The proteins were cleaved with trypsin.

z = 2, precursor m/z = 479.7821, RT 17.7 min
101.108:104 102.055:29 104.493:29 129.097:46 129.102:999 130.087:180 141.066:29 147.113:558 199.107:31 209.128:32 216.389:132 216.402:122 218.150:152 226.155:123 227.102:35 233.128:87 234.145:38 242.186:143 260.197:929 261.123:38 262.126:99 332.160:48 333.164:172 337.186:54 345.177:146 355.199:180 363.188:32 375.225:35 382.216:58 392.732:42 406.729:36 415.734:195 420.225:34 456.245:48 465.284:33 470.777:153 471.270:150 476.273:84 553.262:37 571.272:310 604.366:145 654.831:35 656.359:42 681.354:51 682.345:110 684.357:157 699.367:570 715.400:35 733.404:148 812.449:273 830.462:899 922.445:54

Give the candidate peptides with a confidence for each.
KPEKTDLK
Reliability: firm

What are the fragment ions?
147.11 (y1), 260.20 (y2), 375.23 (y3), 476.27 (y4), 604.37 (y5), 733.40 (y6), 830.46 (y7), 415.73 (y7^2+), 226.16 (b2), 355.20 (b3), 699.37 (b6), 812.45 (b7), 406.73 (b7^2+), 129.10 (y1-H2O), 130.09 (y1-NH3), 242.19 (y2-H2O), 715.40 (y6-H2O), 209.13 (b2-NH3), 337.19 (b3-H2O), 465.28 (b4-H2O), 681.35 (b6-H2O), 682.35 (b6-NH3), 101.11 (a1), 470.78 (p-H2O^2+), 471.27 (p-NH3^2+), 199.11 (int. PE-CO), 227.10 (int. PE), 345.18 (int. KTD), 456.25 (int. PEKT), 571.27 (int. PEKTD), 684.36 (int. PEKTDL), 102.06 (Imm-E)

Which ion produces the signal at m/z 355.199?
m/z: 355.199 | Ion: b3 | Description: the first 3 residues (KPE), charge 1+

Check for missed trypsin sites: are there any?
It contains 1, located after K4.

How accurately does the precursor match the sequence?
Since the calculated m/z is 479.7820, the error works out to +0.2 ppm.